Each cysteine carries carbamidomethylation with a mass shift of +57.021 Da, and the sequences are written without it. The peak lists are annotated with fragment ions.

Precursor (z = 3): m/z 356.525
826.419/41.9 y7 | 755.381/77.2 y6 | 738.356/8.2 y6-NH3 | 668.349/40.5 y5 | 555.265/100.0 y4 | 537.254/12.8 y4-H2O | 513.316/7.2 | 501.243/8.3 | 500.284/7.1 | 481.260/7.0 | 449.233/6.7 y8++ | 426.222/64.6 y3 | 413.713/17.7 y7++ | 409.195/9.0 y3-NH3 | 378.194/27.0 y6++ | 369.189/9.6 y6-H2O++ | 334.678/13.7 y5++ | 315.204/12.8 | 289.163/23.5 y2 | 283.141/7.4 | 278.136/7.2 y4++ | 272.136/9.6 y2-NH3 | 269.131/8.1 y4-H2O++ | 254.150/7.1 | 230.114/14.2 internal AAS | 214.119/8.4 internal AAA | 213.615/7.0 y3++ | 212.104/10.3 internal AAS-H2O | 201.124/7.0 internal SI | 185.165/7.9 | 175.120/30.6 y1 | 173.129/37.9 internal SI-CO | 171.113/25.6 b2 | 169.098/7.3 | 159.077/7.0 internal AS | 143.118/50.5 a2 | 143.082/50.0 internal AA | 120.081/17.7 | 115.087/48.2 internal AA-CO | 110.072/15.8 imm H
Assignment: VAAASIEHNR [99%]
Chemical formula: C44H74N16O15
Calculated mass: 1066.5520 Da
Cleavages seen: 8 of 9
Protein's organism: Rhizobium etli
Measured neutral mass: 1066.553 Da
Stretches of unproven order: V1-A2

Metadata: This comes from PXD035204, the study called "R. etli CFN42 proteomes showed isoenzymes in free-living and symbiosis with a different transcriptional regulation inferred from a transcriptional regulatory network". The sample originates from Rhizobium etli CFN 42. Sample conditions: strain: CFN42; material: free-living cells; setting: free-living culture; time: 6 h growth; medium: minimal medium with ammonium chloride and succinate. For digestion, trypsin was used. Instrument: LTQ; fragmentation: HCD.